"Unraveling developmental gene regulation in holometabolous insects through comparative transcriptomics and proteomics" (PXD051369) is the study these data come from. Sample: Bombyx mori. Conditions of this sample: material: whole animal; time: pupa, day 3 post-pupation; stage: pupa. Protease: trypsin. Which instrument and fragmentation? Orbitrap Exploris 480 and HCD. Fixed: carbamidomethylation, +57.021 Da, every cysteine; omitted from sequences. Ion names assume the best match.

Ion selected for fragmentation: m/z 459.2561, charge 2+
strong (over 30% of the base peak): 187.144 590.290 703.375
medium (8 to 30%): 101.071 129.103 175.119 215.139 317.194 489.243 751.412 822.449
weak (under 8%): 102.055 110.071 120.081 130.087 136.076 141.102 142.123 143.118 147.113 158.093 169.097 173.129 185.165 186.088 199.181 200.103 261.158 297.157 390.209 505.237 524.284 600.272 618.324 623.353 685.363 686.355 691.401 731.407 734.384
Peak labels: y1+ +R at 175.119 | y3+ +AA at 317.194 | y5+ +GD at 489.243 | y6+ +T at 590.290 | y7+ +L at 703.375 | b2+ +TI at 215.139 | y1-NH3+ at 158.093 | y7-H2O+ at 685.363 | y7-NH3+ at 686.355 | a2+ at 187.144
What it could be:
1. TILTGDAAR: high
Mods: none
Monoisotopic mass: 916.4978 Da
Error: -0.2 ppm
Share of listed intensity explained: 64%
Bond coverage: 5 of 8
Protein: Fatty acid synthase (A0A8R2R2F9)
Location: 2371-2379
Measured neutral mass: 916.498 Da